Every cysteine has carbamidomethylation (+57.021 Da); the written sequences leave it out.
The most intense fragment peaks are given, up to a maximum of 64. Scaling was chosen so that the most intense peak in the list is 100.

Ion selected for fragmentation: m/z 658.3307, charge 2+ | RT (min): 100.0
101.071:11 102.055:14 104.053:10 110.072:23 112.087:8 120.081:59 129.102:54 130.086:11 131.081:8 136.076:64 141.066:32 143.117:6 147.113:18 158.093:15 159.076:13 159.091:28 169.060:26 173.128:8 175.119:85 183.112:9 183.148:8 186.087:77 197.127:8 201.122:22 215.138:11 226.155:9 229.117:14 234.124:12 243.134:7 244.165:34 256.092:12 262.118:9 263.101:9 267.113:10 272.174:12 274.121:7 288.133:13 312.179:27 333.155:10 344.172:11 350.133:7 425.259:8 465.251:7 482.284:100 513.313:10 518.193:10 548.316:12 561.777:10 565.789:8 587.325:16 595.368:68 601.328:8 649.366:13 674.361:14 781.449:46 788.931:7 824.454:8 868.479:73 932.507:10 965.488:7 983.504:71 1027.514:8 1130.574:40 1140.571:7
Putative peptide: ANFDSWIGLHR
Chance of being right: 99%
Modifications: none | Chemical formula: C60H86N18O16 | Monoisotopic mass: 1314.6469 Da | Explained intensity: 60% | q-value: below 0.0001
Ions assigned: 110.072 is H immonium; 112.087 is R-NH3 immonium; 120.081 is F immonium; 158.093 is a2; 159.091 is W immonium; 169.060 is b2-NH3; 175.119 is y1; 186.087 is b2; 234.124 is internal NF-CO; 262.118 is internal NF; 263.101 is internal FD; 274.121 is internal SW; 312.179 is y2; 333.155 is b3; 350.133 is internal FDS; 425.259 is y3; 482.284 is y4; 518.193 is b5-NH3; 565.789 is y9++; 595.368 is y5; 781.449 is y6; 868.479 is y7; 965.488 is y8-H2O; 983.504 is y8; 1130.574 is y9

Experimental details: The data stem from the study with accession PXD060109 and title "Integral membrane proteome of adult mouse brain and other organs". Source species: Mus musculus. The sample: genotype: wild type; material: spleen; extract: integral membrane fraction (carbonate-extracted); time: adult. Proteins were digested with trypsin.